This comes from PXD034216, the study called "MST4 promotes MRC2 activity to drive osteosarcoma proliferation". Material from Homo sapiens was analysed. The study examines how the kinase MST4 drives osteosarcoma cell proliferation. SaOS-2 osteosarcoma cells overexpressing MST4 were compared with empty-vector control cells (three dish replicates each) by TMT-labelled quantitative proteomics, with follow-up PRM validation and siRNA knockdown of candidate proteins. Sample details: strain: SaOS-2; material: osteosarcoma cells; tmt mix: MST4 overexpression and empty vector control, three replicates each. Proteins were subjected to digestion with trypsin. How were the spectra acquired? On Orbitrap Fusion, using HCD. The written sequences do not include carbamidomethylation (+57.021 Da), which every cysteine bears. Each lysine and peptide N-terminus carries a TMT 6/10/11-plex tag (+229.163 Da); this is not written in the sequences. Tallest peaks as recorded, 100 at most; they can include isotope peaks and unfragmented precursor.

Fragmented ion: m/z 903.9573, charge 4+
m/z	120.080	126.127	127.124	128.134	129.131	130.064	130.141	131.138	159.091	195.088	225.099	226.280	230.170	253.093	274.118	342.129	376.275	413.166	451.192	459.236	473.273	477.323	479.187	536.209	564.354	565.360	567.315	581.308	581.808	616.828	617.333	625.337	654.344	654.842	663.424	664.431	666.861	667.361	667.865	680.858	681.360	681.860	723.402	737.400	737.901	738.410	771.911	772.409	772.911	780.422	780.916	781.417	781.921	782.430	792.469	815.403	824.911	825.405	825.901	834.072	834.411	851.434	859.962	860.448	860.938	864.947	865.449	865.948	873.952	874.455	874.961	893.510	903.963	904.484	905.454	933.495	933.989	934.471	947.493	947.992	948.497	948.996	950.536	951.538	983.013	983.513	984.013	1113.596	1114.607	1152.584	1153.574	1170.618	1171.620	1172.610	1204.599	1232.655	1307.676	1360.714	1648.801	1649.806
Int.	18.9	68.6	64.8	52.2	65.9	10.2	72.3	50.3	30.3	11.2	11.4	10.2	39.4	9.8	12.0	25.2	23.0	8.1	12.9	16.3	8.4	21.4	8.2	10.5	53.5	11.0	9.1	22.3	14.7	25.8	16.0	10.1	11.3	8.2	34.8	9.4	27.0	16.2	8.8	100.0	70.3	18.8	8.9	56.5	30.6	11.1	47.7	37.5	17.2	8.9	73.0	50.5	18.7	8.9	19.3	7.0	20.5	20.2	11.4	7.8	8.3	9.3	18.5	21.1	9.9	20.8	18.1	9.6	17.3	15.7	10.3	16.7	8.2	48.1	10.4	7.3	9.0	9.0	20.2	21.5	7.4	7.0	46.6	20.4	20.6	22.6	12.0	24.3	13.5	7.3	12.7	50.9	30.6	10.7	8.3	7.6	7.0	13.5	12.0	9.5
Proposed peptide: NDKESEAQISWFAPEDHGYGTEVSTK (confident)
Modified residues: only the fixed ones
Molecular formula: C151[13C]12H245N36[15N]3O53
Calculated mass: 3611.7989 Da
Precursor error: +0.3 ppm
Intensity explained: 86%
Bonds covered: 20 of 25
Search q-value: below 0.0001
Taxon: Homo sapiens
Annotated peaks: 680.858 [b_8(2+)], 780.916 [b_10(2+)], 130.141 [tag reporter], 681.360 [b_8(2+) M+1], 126.127 [tag reporter], 129.131 [tag reporter], 127.124 [tag reporter], 737.400 [b_9(2+)], 564.354 [y_3], 128.134 [tag reporter], 1170.618 [y_9], 781.417 [b_10(2+) M+1], 131.138 [tag reporter], 771.911 [b_10-H2O(2+)], 950.536 [y_7], 230.170 [tag ion], 772.409 [b_10-H2O(2+) M+1], 663.424 [y_4], 737.901 [b_9(2+) M+1], 1171.620 [y_9 M+1], 159.091 [imm W], 616.828 [b_7(2+)], 342.129 [int(PED)], 1113.596 [y_8], 376.275 [y_1], 983.513 [b_13(2+) M+1], 581.308 [b_6(2+)], 947.992 [b_12(2+) M+1], 477.323 [y_2], 864.947 [b_11-H2O(2+)], 983.013 [b_13(2+)], 824.911 [y_13(2+)], 951.538 [y_7 M+1], 947.493 [b_12(2+)], 825.405 [y_13(2+) M+1], 792.469 [y_5], 120.080 [imm F], 681.860 [b_8(2+) M+2], 781.921 [b_10(2+) M+2], 865.449 [b_11-H2O(2+) M+1], 873.952 [b_11(2+)], 772.911 [b_10-H2O(2+) M+2], 893.510 [y_6], 459.236 [b_2], 617.333 [b_7(2+) M+1], 874.455 [b_11(2+) M+1], 581.808 [b_6(2+) M+1], 1360.714 [b_8], 1114.607 [y_8 M+1], 1153.574 [b_16(2+)], 274.118 [int(SW)], 984.013 [b_13(2+) M+2], 1648.801 [y_13], 825.901 [y_13(2+) M+2], 225.099 [int(DH-CO)], 654.344 [y_10(2+)], 195.088 [int(HG)], 565.360 [y_3 M+1], 536.209 [int(PEDHG)], 874.961 [b_11(2+) M+2], 253.093 [int(DH)], 865.948 [b_11-H2O(2+) M+2], 1649.806 [y_13 M+1], 664.431 [y_4 M+1], 473.273 [b_4(2+)], 834.411 [b_18(3+) M+1], 654.842 [y_10(2+) M+1], 479.187 [int(PEDH)], 413.166 [int(APED)], 834.072 [b_18(3+)], 1232.655 [b_7], 948.497 [b_12(2+) M+2], 933.495 [y_7-NH3], 1307.676 [y_10], 948.996 [b_12(2+) M+3]